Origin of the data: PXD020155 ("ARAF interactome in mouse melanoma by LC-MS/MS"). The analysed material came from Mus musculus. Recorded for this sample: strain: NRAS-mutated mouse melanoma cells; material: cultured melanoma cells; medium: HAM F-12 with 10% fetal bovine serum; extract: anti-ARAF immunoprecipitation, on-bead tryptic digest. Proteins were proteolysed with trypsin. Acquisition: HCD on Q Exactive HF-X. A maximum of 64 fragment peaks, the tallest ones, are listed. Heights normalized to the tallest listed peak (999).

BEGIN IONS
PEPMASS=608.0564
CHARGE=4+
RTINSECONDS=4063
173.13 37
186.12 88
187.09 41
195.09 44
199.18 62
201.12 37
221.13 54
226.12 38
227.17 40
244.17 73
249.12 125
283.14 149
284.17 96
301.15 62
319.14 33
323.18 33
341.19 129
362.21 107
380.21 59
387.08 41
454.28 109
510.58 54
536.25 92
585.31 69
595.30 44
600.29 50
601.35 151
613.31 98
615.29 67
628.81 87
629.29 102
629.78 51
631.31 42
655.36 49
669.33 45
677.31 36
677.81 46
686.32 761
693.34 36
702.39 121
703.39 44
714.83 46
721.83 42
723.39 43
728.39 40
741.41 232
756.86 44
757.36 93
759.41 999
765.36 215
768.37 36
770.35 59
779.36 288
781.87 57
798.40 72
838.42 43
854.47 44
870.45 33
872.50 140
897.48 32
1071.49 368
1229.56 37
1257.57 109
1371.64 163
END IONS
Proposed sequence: DGKPMLRQGDTGDWIGTFLGHK
Confidence: firm
Mods: none | Elemental formula: C107H165N31O32S | Calculated mass: 2428.1958 Da | Precursor mass error: +0.3 ppm | Explained intensity: 63% | Bonds covered: 11 of 21 | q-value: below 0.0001 | Protein match: Serine-threonine kinase receptor-associated protein (Strap, Q9Z1Z2) | Location: 38-59 | Organism: Mus musculus | Stretches of unproven order: D1-K3, P4-T11, H21-K22
Identified fragments: 284.17 (y2) | 341.19 (y3) | 454.28 (y4) | 601.35 (y5) | 201.12 (y5³⁺) | 702.39 (y6) | 759.41 (y7) | 380.21 (y7²⁺) | 872.50 (y8) | 301.15 (b3) | 600.29 (b11²⁺) | 628.81 (b12²⁺) | 1371.64 (b13) | 686.32 (b13²⁺) | 779.36 (b14²⁺) | 323.18 (y3-H2O) | 741.41 (y7-H2O) | 283.14 (b3-H2O) | 677.31 (b13-H2O²⁺) | 677.81 (b13-NH3²⁺) | 770.35 (b14-H2O²⁺) | 186.12 (internal-GK) | 195.09 (internal-GH) | 221.13 (internal-TF-CO) | 249.12 (internal-TF) | 362.21 (internal-TFL)